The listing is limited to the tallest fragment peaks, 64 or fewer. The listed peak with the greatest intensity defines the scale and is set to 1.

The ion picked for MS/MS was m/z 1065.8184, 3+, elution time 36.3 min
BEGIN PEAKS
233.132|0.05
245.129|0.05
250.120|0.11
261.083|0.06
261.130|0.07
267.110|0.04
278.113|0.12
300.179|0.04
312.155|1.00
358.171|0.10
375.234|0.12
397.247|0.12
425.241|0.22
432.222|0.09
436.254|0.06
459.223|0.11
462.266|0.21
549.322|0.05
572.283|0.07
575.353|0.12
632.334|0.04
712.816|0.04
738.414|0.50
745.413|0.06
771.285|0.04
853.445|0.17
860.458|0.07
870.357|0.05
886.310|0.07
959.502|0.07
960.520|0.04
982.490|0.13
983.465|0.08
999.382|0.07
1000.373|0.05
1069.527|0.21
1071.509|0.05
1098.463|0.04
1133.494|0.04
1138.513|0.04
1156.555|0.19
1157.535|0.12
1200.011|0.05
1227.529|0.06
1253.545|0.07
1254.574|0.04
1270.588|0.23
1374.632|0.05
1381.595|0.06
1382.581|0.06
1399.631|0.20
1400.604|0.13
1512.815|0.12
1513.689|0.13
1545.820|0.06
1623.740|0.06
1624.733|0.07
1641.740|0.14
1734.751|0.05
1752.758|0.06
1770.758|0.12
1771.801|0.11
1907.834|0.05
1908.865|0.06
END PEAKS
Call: (+42.01)-AFPVDLLDNC(+57.02)THEELENSSEDYLSSLR 99%
PTMs: acetylation on the N-terminus and carbamidomethylation on C10; Calculated mass: 3194.4350 Da; Mass error: -0.5 ppm; Share of listed intensity explained: 62%; Cleavages seen: 14 of 26; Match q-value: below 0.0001; Neutral mass: 3194.433 Da; Stretches of unproven order: A1-P3, V4-D5, L6-T11, H12-E13, E14-L15, S25-R27
Annotation:
mz,ion
312.155,internal-PVD
738.414,y6
1270.588,y11
425.241,internal-PVDL
462.266,y4
1069.527,y9
1399.631,y12
1156.555,y10
853.445,y7
1641.740,y14
982.490,y8
375.234,y3
575.353,y5
459.223,internal-FPVD
358.171,b3
572.283,b5
1253.545,y11-NH3
1624.733,y14-NH3
1908.865,b16-NH3
1752.758,y15-H2O
1623.740,y14-H2O
1382.581,y12-NH3
1907.834,y16
233.132,a2
245.129,internal-FP
1098.463,b19-H2O²⁺
267.110,internal-HE
1133.494,y19-NH3²⁺

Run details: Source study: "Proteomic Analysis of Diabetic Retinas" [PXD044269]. Source species: Mus musculus. Experimental condition: strain: C57BL/6J; material: retina; extract: global proteome (no glycan enrichment). enzyme=trypsin. MS2 spectra: HCD, acquired on LTQ Orbitrap Velos.